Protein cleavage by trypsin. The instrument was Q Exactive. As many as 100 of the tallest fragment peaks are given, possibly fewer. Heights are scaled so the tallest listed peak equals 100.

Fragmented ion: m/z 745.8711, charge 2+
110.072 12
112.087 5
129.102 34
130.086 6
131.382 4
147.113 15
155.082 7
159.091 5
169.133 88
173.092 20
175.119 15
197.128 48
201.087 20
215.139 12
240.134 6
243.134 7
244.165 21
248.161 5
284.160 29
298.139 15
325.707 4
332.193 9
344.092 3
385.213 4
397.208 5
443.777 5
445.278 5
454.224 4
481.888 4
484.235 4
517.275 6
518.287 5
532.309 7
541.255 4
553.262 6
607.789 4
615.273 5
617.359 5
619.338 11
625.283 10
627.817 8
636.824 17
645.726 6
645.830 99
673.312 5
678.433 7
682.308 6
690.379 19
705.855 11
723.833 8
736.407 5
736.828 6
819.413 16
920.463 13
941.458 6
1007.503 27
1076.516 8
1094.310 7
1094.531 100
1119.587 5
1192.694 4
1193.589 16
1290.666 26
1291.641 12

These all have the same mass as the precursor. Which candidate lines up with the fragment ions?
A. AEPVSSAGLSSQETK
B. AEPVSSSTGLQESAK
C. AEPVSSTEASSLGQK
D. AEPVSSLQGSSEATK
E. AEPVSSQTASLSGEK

C.

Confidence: 0.99
What each peak is: 147.113 [y1], 332.193 [y3], 445.278 [y4], 532.309 [y5], 619.338 [y6], 690.379 [y7], 819.413 [y8], 920.463 [y9], 1007.503 [y10], 1094.531 [y11], 1193.589 [y12], 1290.666 [y13], 645.830 [y13^2+], 201.087 [b2], 298.139 [b3], 397.208 [b4], 484.235 [b5], 129.102 [y1-18], 130.086 [y1-17], 1076.516 [y11-18], 636.824 [y13-18^2+], 553.262 [b6-18], 173.092 [a2], 169.133 [internal-PV-28], 197.128 [internal-PV], 284.160 [internal-PVS]